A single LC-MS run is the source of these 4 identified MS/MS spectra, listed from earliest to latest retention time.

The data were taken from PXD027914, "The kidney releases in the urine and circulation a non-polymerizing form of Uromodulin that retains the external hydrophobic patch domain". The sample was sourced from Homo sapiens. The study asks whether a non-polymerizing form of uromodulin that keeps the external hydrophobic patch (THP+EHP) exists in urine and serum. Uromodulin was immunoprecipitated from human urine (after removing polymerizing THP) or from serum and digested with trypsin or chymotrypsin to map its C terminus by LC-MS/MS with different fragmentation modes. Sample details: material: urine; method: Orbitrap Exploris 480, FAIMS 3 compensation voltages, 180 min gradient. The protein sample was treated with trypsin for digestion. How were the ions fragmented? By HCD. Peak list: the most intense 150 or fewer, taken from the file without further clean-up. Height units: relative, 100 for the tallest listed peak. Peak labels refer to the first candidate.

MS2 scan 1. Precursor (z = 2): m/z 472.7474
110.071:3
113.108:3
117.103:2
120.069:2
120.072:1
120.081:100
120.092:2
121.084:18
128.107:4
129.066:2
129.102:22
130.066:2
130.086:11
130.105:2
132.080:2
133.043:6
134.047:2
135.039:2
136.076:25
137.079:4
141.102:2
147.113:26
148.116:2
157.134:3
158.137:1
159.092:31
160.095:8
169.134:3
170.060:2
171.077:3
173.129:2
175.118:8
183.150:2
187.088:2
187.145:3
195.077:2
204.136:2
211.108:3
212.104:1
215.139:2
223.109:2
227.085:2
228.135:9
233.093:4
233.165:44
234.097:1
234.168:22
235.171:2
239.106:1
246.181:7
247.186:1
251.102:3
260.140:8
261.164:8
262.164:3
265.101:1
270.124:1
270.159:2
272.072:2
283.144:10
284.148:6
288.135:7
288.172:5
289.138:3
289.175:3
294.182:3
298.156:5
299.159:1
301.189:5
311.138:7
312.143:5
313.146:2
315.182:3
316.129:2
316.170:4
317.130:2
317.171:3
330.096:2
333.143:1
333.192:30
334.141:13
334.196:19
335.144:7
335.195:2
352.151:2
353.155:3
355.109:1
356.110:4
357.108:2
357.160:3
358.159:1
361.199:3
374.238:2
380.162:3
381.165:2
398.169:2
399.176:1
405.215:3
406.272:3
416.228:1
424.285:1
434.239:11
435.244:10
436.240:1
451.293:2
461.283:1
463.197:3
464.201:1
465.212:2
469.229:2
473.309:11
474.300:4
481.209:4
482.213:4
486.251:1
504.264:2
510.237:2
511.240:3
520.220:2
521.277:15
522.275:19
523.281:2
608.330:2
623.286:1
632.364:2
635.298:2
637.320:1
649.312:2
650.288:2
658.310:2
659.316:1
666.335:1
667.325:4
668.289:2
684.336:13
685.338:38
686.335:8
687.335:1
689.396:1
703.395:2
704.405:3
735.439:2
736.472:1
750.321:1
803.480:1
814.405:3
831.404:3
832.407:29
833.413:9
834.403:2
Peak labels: y(1) = 147.11 | y(2) = 333.19 | y(3) = 434.24 | y(4) = 521.28 | y(5) = 684.34 | y(6) = 831.40 | y(1)-H2O = 129.10 | y(1)-NH3 = 130.09 | y(2)-H2O = 315.18 | y(3)-H2O = 416.23 | a(2) = 233.17 | int YS-CO = 223.11 | int YS-H2O = 233.09 | int YS = 251.10 | int TW-CO = 260.14 | int TW-H2O = 270.12 | int FY-CO = 283.14 | int TW = 288.14 | int FY = 311.14 | int YST-H2O = 334.14 | int YST = 352.15 | int FYS-H2O = 380.16 | int FYS = 398.17 | imm(F) = 120.08 | imm(Y) = 136.08 | imm(W) = 159.09 | imm(F) 13C = 121.08 | y(1)-H2O 13C = 130.11 | imm(Y) 13C = 137.08 | y(1) 13C = 148.12 | imm(W) 13C = 160.10 | int YS-H2O 13C = 234.10 | int FYS-H2O 13C = 381.17
Proposed peptide: IFYSTWK [firm]
Theoretical neutral mass: 943.4804 Da
Intensity explained: 50%
Backbone bonds with an ion: 6 of 6
Taxon: Homo sapiens

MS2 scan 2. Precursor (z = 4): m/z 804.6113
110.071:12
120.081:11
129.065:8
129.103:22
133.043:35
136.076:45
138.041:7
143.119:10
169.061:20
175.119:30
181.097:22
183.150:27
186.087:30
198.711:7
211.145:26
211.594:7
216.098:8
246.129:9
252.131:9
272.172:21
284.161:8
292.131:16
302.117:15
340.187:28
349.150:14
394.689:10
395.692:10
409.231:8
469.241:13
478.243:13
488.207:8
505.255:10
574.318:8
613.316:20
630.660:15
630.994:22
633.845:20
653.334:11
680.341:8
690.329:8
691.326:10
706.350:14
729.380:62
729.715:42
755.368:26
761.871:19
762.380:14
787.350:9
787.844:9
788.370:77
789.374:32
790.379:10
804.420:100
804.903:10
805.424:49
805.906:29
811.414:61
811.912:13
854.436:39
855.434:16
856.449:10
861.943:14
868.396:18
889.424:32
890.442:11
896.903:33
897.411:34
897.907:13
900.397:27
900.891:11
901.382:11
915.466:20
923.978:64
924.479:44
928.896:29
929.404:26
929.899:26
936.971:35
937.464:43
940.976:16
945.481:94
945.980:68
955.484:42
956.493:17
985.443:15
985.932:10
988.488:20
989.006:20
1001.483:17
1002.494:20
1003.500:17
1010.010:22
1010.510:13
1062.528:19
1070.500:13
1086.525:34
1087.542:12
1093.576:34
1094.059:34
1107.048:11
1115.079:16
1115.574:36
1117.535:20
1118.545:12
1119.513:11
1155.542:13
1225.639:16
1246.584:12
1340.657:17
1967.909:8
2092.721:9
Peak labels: y(1) = 175.12 | y(4) = 505.26 | y(6) = 691.33 | y(7) = 788.37 | y(7)^2+ = 394.69 | y(8) = 889.42 | y(9) = 1002.49 | y(10) = 1117.54 | y(14)^2+ = 787.35 | y(16)^2+ = 900.40 | y(17)^2+ = 928.90 | y(18)^2+ = 985.44 | b(4) = 488.21 | b(7) = 755.37 | b(8) = 854.44 | b(9) = 955.48 | b(9)^2+ = 478.24 | b(10) = 1086.53 | y(17)-CH4SO^2+ = 896.90 | b(9)-H2O^2+ = 469.24 | imm(H) = 110.07 | imm(C(cam)) = 133.04 | y(7) 13C = 789.37 | y(7) 13C2 = 790.38 | b(8) 13C = 855.43 | y(17)-CH4SO^2+ 13C = 897.41 | y(17)-CH4SO^2+ 13C2 = 897.91 | y(16)^2+ 13C = 900.89 | y(17)^2+ 13C = 929.40 | y(17)^2+ 13C2 = 929.90 | b(9) 13C = 956.49 | y(9) 13C = 1003.50 | y(10) 13C = 1118.55
Proposed peptide: ESDRPVAVTMC[Carbamidomethyl]IGPEGDM[Oxidation]HDITPGEC[Carbamidomethyl]AVR [firm]
Theoretical neutral mass: 3214.4152 Da
Intensity explained: 30%
Backbone bonds with an ion: 16 of 28
Taxon: Homo sapiens

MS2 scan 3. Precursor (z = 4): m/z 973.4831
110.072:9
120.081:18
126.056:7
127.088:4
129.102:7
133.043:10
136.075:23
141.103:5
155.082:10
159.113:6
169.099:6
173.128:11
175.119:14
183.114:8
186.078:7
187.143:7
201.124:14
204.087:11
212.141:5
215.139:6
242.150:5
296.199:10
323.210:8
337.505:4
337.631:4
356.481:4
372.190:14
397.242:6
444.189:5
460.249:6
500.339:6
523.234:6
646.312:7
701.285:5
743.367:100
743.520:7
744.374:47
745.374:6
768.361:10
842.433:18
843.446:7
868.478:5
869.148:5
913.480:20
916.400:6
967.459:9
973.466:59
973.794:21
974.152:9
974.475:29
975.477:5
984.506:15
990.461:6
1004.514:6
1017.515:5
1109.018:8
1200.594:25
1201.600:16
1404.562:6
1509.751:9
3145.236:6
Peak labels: y(1) = 175.12 | y(4) = 460.25 | y(6) = 646.31 | y(7) = 743.37 | y(7)^2+ = 372.19 | y(8) = 842.43 | y(9) = 913.48 | y(10) = 984.51 | y(12) = 1200.59 | b(2) = 201.12 | b(2)-H2O = 183.11 | b(3)-H2O = 296.20 | b(4)-H2O = 397.24 | a(2) = 173.13 | int PG-CO = 127.09 | int PG = 155.08 | int TI-CO = 187.14 | int TI = 215.14 | int AAV = 242.15 | int PPK = 323.21 | imm(F) = 120.08 | imm(Y) = 136.08 | y(7) 13C = 744.37 | y(7) 13C2 = 745.37 | y(12) 13C = 1201.60
Proposed peptide: VTITLTDVNDNPPKFPQSVYQM[Oxidation]SVSEAAVPGEEVGR [good]
Theoretical neutral mass: 3889.9044 Da
Intensity explained: 56%
Backbone bonds with an ion: 9 of 35
Taxon: Homo sapiens

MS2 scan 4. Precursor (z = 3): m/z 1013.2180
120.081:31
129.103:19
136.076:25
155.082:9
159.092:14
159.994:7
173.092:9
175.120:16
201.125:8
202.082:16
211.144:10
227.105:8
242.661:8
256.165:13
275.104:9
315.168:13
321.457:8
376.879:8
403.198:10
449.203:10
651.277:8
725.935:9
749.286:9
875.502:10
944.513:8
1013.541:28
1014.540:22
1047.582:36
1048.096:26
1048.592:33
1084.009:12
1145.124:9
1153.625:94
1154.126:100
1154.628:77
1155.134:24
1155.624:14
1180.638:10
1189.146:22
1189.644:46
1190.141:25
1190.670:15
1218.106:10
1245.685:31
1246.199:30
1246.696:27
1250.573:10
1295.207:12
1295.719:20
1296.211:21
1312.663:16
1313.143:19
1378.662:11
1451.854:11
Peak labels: y(1) = 175.12 | y(14)^2+ = 725.94 | y(17)^2+ = 875.50 | y(21)^2+ = 1047.58 | y(23)^2+ = 1153.63 | y(24)^2+ = 1189.15 | y(25)^2+ = 1245.69 | b(4) = 449.20 | y(24)-NH3^2+ = 1180.64 | b(2)-H2O = 275.10 | int TV = 201.13 | int PL = 211.14 | int EP = 227.11 | int GVV = 256.17 | imm(Y) = 136.08 | y(23)^2+ 13C = 1154.13 | y(23)^2+ 13C2 = 1154.63 | y(23)^2+ 13C3 = 1155.13 | y(24)^2+ 13C = 1189.64 | y(24)^2+ 13C2 = 1190.14
Proposed peptide: EYGVVLAPDGSTVAVEPLLAGLEAGLQGRR [good]
Theoretical neutral mass: 3036.6244 Da
Intensity explained: 53%
Backbone bonds with an ion: 8 of 29
Taxon: Homo sapiens